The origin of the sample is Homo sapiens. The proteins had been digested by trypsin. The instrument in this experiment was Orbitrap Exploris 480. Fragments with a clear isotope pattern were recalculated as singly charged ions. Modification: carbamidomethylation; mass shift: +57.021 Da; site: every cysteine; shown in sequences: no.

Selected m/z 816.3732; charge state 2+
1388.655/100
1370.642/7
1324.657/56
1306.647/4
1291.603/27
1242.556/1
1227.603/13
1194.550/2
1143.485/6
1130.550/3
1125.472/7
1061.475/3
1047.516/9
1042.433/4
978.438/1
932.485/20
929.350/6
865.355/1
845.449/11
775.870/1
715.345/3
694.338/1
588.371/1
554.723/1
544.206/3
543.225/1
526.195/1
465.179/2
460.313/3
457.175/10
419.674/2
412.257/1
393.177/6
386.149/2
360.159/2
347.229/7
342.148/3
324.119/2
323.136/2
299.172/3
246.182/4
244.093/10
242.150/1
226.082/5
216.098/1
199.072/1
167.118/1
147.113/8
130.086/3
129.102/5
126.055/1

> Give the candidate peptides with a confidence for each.
1. ENPPM[Oxidation]N[Deamidated]SPCQITVK - very strong, 99%

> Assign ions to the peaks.
147.113	y1 +K
246.182	y2 +V
347.229	y3 +T
460.313	y4 +I
588.371	y5 +Q
845.449	y7 +PC
932.485	y8 +S
1047.516	y9 +N[Deamidated]
1194.550	y10 +M[Oxidation]
1291.603	y11 +P
1388.655	y12 +P
244.093	b2 +EN
129.102	y1-H2O
130.086	y1-NH3
1130.550	y10-CH4SO
1227.603	y11-CH4SO
1324.657	y12-CH4SO
1370.642	y12-H2O
226.082	b2-H2O
323.136	b3-H2O
324.119	b3-NH3
216.098	a2
242.150	internal-QI
342.148	internal-PPM[Oxidation]
386.149	internal-PCQ
457.175	internal-PPM[Oxidation]N[Deamidated]
544.206	internal-PPM[Oxidation]N[Deamidated]S

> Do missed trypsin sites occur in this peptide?
None.

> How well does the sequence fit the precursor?
The calculated m/z equals 816.3738; accordingly, the error equals -0.8 ppm.

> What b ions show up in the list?
b2.